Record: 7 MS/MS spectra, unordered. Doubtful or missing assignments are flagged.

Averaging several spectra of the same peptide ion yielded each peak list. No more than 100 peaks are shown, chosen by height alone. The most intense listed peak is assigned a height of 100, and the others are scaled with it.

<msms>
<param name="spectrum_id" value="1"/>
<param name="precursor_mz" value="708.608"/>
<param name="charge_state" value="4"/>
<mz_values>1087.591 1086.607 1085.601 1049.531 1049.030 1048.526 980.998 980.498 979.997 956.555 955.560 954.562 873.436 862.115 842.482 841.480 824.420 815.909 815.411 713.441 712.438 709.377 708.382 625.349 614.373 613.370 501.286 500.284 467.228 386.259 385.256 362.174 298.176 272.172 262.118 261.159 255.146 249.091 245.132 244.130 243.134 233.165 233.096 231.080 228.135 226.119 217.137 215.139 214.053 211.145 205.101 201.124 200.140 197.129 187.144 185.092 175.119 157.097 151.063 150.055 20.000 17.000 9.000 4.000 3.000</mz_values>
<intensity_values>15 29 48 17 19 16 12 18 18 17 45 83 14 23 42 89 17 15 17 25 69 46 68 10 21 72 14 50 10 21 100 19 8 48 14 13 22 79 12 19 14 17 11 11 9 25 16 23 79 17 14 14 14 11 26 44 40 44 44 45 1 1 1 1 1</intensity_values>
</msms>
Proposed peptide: TM(+15.99)LFNIHTLDWDDKMLEVLDIPR (0.99)
Monoisotopic mass: 2830.4034 Da | Intensity explained: 75% | Backbone bonds with an ion: 14 of 22 | Protein: Glycerol kinase (glpK, P0A6F3) | Order not fixed by the main ion series: T1-M2, F4-I6, T8-D10, W11-K14
Annotated peaks: 385.26 y3; 841.48 y7; 954.56 y8; 249.09 b2; 613.37 y5; 712.44 y6; 500.28 y4; 1085.60 y9; 272.17 y2; 955.56 y8 isotope; 185.09 b2-64; 842.48 y7 isotope; 175.12 y1; 1086.61 y9 isotope; 187.14 internal TL-28; 713.44 y6 isotope; 215.14 internal TL; 255.15 y2-17; 386.26 y3 isotope; 614.37 y5 isotope; 362.17 b3; 1049.03 y17(2+) isotope; 244.13 internal DK; 980.00 y16(2+); 980.50 y16(2+) isotope; 233.17 internal LF-28; 956.56 y8 2nd isotope; 815.41 y13(2+); 1049.53 y17(2+) 2nd isotope; 211.15 internal IP; 217.14 internal ML-28; 1048.53 y17(2+); 815.91 y13(2+) isotope; 873.44 b7; 243.13 internal LE; 262.12 internal FN; 501.29 y4 isotope; 200.14 internal NI-28; 261.16 internal LF; 981.00 y16(2+) 2nd isotope; 245.13 internal ML; 231.08 b2-18; 197.13 internal TL-18; 467.23 internal HTLD; 228.14 internal NI; 298.18 b3-64

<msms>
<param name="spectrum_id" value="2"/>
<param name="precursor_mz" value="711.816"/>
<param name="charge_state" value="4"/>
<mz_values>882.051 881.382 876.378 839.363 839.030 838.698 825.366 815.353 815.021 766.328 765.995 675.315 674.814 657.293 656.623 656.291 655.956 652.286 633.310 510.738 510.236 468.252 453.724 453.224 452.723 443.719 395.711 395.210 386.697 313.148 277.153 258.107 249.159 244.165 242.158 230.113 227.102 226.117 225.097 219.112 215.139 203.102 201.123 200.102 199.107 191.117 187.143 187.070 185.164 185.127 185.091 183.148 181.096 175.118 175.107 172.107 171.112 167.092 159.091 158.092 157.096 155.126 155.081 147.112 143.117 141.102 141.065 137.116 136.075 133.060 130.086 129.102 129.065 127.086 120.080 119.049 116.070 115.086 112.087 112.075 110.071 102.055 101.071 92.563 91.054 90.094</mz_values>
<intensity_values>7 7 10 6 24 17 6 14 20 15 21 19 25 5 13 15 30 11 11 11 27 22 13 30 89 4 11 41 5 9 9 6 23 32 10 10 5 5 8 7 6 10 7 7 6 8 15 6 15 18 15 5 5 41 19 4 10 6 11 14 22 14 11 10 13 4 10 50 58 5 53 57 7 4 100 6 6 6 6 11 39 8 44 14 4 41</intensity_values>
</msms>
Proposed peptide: TTQAFSQDC(+57.02)RWDTLDDDRANGCIR (0.99)
Monoisotopic mass: 2843.2351 Da | Intensity explained: 50% | Backbone bonds with an ion: 12 of 23 | Protein: Dihydroxy-acid dehydratase (ilvD, P05791) | Order not fixed by the main ion series: S6-D8, C9-R10, W11-D12, T13-D15, A19-I23
Annotated peaks: 120.08 F immonium; 452.72 y8(2+); 101.07 Q immonium; 395.21 y7(2+); 175.12 y1; 655.96 y16(3+); 453.22 y8(2+) isotope; 510.24 y9(2+); 674.81 y12(2+); 839.03 y21(3+) isotope; 766.00 y19(3+); 815.02 y20(3+); 175.11 a2; 675.32 y12(2+) isotope; 838.70 y21(3+); 185.09 b2-18; 766.33 y19(3+) isotope; 656.29 y16(3+) isotope; 158.09 y1-17; 815.35 y20(3+) isotope; 453.72 y8(2+) 2nd isotope; 656.62 y16(3+) 2nd isotope; 633.31 y6; 510.74 y9(2+) isotope; 395.71 y7(2+) isotope; 159.09 W immonium; 203.10 b2; 313.15 b3-18; 881.38 y22(3+); 839.36 y21(3+) 2nd isotope; 825.37 y14(2+); 112.09 R-17 immonium; 386.70 y7-17(2+); 443.72 y8-18(2+)

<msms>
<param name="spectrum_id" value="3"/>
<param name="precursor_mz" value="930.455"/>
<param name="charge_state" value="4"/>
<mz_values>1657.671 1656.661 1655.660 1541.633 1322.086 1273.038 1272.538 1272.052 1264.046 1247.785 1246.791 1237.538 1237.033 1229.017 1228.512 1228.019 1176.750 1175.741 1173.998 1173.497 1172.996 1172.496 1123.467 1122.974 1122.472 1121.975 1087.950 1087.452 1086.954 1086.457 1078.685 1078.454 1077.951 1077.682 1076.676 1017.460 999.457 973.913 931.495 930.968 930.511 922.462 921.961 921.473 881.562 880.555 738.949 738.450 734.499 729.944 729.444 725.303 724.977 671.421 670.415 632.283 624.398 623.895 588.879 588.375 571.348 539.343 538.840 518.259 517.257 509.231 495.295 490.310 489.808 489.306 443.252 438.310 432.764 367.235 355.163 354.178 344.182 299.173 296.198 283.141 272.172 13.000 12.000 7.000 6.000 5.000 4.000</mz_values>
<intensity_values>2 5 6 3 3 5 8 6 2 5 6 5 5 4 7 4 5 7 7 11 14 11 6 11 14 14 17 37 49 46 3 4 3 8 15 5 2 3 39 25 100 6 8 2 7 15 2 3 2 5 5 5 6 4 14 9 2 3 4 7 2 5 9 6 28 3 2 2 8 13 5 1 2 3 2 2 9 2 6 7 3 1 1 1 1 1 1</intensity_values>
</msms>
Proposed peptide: TELVKVPLPVVAQTAPEQQEENN(+0.98)ADNRDN(+0.98)GGMPR (0.35); else TELVKVPLPVVAQTAPEQQEEN(+0.98)NADNRDN(+0.98)GGMPR (0.30); else TELVKVPLPVVAQ(+0.98)TAPEQQEENNADNRDN(+0.98)GGMPR (0.20)
Same sequence; the site is what is uncertain.
Protein: Ribonuclease E (rne, P21513)
Annotated peaks (first sequence): 517.26 y5; 1076.68 b10; 880.56 b8; 670.42 b6; 489.31 b9(2+); 632.28 y6; 344.18 b3; 538.84 b10(2+); 1077.68 b10 isotope; 489.81 b9(2+) isotope; 1272.54 y23(2+); 881.56 b8 isotope; 1175.74 b11; 588.38 b11(2+); 1228.51 y22-18(2+) isotope; 724.98 y19(3+); 1246.79 b12; 518.26 y5 isotope; 296.20 internal PVV; 443.25 b4; 539.34 b10(2+) isotope; 729.44 b14-18(2+); 1176.75 b11 isotope; 1237.54 y22(2+) isotope; 1017.46 y9; 725.30 y19(3+) isotope; 1273.04 y23(2+) isotope; 729.94 b14-18(2+) isotope; 1247.79 b12 isotope; 1237.03 y22(2+); 1228.02 y22-18(2+); 671.42 b6 isotope; 1229.02 y22-18(2+) 2nd isotope; 588.88 b11(2+) isotope; 1078.45 y19-18(2+) isotope; 1077.95 y19-18(2+); 367.24 internal PVVA; 272.17 y2; 973.91 y17(2+); 623.90 b12(2+); 738.45 b14(2+); 1078.69 b10 2nd isotope; 1322.09 y24(2+); 509.23 y9(2+); 1264.05 y23-17(2+); 355.16 internal PEQ; 738.95 b14(2+) isotope; 495.30 internal PVVAQ; 299.17 internal VAQ; 490.31 b9(2+) 2nd isotope; 571.35 b5; 999.46 y9-18; 624.40 b12(2+) isotope; 438.31 internal KVPL

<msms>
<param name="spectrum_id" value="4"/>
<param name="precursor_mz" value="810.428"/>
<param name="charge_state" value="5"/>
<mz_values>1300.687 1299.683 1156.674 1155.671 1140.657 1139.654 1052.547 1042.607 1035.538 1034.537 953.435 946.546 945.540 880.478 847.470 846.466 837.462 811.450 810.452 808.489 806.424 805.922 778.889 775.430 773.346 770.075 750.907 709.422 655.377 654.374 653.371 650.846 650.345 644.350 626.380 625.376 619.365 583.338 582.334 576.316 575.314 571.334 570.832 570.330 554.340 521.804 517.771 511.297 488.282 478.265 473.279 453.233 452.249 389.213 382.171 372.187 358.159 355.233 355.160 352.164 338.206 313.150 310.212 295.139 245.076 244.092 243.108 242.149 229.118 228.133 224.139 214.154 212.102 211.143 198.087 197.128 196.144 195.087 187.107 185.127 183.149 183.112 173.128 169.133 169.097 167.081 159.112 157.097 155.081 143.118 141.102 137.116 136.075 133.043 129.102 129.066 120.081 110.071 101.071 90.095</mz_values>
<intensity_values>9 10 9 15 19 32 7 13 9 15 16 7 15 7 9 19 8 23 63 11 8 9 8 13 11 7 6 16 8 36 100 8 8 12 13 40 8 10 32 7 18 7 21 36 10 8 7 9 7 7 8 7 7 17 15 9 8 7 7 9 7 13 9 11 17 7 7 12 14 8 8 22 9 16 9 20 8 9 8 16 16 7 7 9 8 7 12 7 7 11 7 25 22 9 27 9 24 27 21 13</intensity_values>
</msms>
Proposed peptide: SRAPVAAPSQSVATGAVNEIHTSPYSKDAPLVASLSVNQK (0.90)
Monoisotopic mass: 4047.1025 Da | Intensity explained: 43% | Backbone bonds with an ion: 12 of 39 | Protein: Sulfite reductase [NADPH] flavoprotein alpha-component (cysJ, P38038) | Order not fixed by the main ion series: S1-V5, P8-S9, Q10-S11, V12-A29, P30-L31, S34-L35, N38-K40
Annotated peaks: 653.37 b7; 625.38 a7; 654.37 b7 isotope; 582.33 b6; 110.07 H immonium; 129.10 y1-18; 136.08 Y immonium; 101.07 Q immonium; 846.47 y8; 575.31 y5; 389.21 y3; 1155.67 y11; 945.54 y9; 1034.54 b11-18; 775.43 y7; 626.38 a7 isotope; 313.15 internal PSQ; 242.15 internal VAA; 295.14 internal PSQ-18; 583.34 b6 isotope; 554.34 a6; 1156.67 y11 isotope; 372.19 y3-17; 511.30 b5; 310.21 internal PLV; 847.47 y8 isotope; 1035.54 b11-18 isotope; 228.13 internal GAV; 837.46 b9; 655.38 b7 2nd isotope; 946.55 y9 isotope; 517.77 b11-18(2+); 488.28 y4; 1052.55 b11; 576.32 y5 isotope

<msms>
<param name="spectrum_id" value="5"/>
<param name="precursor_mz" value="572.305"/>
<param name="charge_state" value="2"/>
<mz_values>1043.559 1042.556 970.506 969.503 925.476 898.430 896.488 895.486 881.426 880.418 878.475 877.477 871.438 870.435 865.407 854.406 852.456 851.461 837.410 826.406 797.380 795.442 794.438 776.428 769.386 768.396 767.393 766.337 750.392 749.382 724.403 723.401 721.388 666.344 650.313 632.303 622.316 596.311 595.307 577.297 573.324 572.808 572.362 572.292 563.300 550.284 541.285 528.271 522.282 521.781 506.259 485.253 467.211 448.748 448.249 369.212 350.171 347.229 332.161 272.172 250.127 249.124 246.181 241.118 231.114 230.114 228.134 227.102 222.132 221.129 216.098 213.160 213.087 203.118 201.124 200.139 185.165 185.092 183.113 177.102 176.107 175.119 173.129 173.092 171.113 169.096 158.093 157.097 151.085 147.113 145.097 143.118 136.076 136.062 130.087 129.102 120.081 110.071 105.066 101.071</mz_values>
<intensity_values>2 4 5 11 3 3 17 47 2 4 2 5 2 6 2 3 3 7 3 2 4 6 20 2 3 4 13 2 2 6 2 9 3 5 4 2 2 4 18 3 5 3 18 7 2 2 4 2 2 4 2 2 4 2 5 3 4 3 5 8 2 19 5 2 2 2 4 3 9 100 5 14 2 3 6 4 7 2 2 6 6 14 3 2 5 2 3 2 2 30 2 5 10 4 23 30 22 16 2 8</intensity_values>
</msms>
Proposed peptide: TFTAKPETVK and a sodium ion in place of a proton (+21.982 Da), position not fixed by the fragments (0.99)
Protein: Large ribosomal subunit protein uL13 (rplM, P0AA10)
Annotated peaks: 221.13 a2; 895.49 y8; 147.11 y1; 129.10 y1-18; 130.09 y1-17; 120.08 F immonium; 794.44 y7; 249.12 b2; 595.31 y5; 896.49 y8 isotope; 723.40 y6; 222.13 a2 isotope; 870.44 a8; 795.44 y7 isotope; 201.12 internal TV; 246.18 y2; 332.16 b3-18; 877.48 y8-18; 448.25 y8(2+); 521.78 y9(2+); 1042.56 y9; 880.42 b8-18; 797.38 b7; 596.31 y5 isotope; 200.14 internal AK; 350.17 b3; 898.43 b8; 577.30 y5-18; 347.23 y3; 769.39 a7; 173.13 internal TV-28; 724.40 y6 isotope; 145.10 internal TA-28; 871.44 a8 isotope; 878.48 y8-18 isotope; 231.11 b2-18; 522.28 y9(2+) isotope; 1043.56 y9 isotope; 173.09 internal TA; 563.30 precursor-18(2+); 776.43 y7-18; 881.43 b8-18 isotope; 448.75 y8(2+) isotope; 250.13 b2 isotope; 183.11 internal TV-18

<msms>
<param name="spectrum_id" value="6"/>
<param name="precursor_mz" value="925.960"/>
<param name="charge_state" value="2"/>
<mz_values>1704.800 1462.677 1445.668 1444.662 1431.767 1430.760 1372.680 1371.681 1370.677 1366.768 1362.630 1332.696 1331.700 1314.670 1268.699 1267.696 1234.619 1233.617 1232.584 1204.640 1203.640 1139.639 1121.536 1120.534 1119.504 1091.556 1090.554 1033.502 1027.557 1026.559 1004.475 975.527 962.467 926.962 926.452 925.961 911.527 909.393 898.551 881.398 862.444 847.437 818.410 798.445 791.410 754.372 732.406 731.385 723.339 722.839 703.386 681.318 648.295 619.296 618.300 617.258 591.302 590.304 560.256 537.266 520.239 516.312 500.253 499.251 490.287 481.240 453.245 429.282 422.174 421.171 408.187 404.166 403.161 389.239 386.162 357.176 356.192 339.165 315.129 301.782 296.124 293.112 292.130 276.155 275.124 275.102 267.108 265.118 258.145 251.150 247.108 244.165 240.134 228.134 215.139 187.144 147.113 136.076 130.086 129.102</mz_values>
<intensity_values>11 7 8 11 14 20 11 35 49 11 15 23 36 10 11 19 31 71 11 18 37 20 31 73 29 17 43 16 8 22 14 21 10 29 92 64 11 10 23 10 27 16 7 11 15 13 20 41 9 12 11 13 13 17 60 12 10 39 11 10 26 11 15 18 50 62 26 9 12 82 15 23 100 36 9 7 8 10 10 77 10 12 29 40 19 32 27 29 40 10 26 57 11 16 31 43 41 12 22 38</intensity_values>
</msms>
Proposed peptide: TIEHHLSADDLETLEK (0.99)
Monoisotopic mass: 1849.9058 Da | Intensity explained: 55% | Backbone bonds with an ion: 14 of 15 | Protein: Regulator of ribonuclease activity B (rraB, P0AF90) | Order not fixed by the main ion series: T1-I2
Annotated peaks: 926.45 precursor(2+) isotope; 1120.53 y10; 1233.62 y11; 925.96 precursor(2+); 481.24 b4; 618.30 b5; 490.29 y4; 1370.68 y12; 187.14 a2; 731.39 b6; 147.11 y1; 258.15 y2-18; 276.16 y2; 590.30 a5; 129.10 y1-18; 389.24 y3; 1371.68 y12 isotope; 1121.54 y10 isotope; 215.14 b2; 1234.62 y11 isotope; 1119.50 b10; 926.96 precursor(2+) 2nd isotope; 267.11 internal EH; 453.25 a4; 404.17 internal EHH; 130.09 y1-17; 732.41 y6; 275.12 internal HH; 619.30 b5 isotope; 847.44 y7; 1033.50 y9; 1004.48 b9; 681.32 b12(2+); 754.37 y13(2+); 722.84 b13-18(2+); 1444.66 b13-18; 560.26 b10(2+); 1232.58 b11; 1372.68 y12 2nd isotope; 703.39 a6; 1704.80 b15; 962.47 y8; 591.30 a5 isotope; 251.15 internal HL; 386.16 internal EHH-18; 723.34 b13-18(2+) isotope; 1445.67 b13-18 isotope; 1462.68 b13; 818.41 b7

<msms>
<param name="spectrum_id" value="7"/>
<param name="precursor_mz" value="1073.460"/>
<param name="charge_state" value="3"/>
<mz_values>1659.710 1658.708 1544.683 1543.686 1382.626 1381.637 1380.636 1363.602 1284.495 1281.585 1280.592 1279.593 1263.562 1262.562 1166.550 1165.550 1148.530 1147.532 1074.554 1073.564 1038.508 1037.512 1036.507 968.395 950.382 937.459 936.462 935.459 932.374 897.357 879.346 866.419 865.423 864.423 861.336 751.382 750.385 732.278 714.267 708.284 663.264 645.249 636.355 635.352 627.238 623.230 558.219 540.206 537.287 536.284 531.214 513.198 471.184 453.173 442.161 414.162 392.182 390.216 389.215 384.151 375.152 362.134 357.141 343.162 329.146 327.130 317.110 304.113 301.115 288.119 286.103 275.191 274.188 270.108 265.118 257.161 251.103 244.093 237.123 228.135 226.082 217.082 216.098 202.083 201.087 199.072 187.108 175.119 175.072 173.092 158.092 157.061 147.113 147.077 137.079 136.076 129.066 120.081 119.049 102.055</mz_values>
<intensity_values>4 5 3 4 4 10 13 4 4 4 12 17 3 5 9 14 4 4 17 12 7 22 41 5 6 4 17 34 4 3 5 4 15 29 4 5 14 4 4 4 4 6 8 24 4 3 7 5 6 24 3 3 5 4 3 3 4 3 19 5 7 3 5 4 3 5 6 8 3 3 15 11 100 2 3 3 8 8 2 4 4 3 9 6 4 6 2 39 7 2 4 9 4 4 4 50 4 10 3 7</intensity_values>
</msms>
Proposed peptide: SSEAGGSSSFASNN(+0.98)IYDYTNETANDVFDVR (0.60); else SSEAGGSSSFASN(+0.98)NIYDYTNETANDVFDVR (0.40)
Same sequence; the site is what is uncertain.
Protein: Maltoporin (lamB, P02943)
Annotated peaks (first sequence): 274.19 y2; 136.08 Y immonium; 1036.51 y9; 175.12 y1; 935.46 y8; 864.42 y7; 635.35 y5; 536.28 y4; 1037.51 y9 isotope; 389.22 y3; 1279.59 y11; 936.46 y8 isotope; 286.10 b3-18; 865.42 y7 isotope; 1165.55 y10; 750.39 y6; 1380.64 y12; 1280.59 y11 isotope; 275.19 y2 isotope; 120.08 F immonium; 1381.64 y12 isotope; 216.10 internal TN; 157.06 b2-18; 1166.55 y10 isotope; 244.09 internal NE; 304.11 b3; 636.36 y5 isotope; 558.22 b7-18; 102.06 E immonium; 175.07 b2; 375.15 b4; 1038.51 y9 2nd isotope; 537.29 y4 isotope; 317.11 internal SNN(+0.98); 645.25 b8-18; 199.07 internal SE-18; 950.38 b11-18; 202.08 internal SN; 471.18 b6-18; 879.35 b10-18; 357.14 b4-18; 751.38 y6 isotope; 968.40 b11; 1262.56 y11-17; 1281.59 y11 2nd isotope; 226.08 internal NE-18; 129.07 internal AG; 1147.53 y10-18; 937.46 y8 2nd isotope; 201.09 internal EA; 1363.60 y12-17; 1382.63 y12 2nd isotope; 158.09 y1-17; 866.42 y7 2nd isotope; 147.08 a2; 663.26 b8; 343.16 internal NN(+0.98)I; 1284.50 b14; 392.18 internal N(+0.98)IY; 137.08 Y immonium isotope; 1148.53 y10-18 isotope; 732.28 b9-18; 257.16 y2-17; 217.08 internal SE; 1263.56 y11-17 isotope; 897.36 b10; 414.16 b5-18; 390.22 y3 isotope; 329.15 internal NDV; 301.12 internal AND; 288.12 internal SEA; 442.16 internal YDY; 265.12 internal YT; 237.12 internal YT-28; 270.11 internal SEA-18; 173.09 internal TA

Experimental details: Taxonomy: Escherichia coli. Method used for fragmentation: HCD.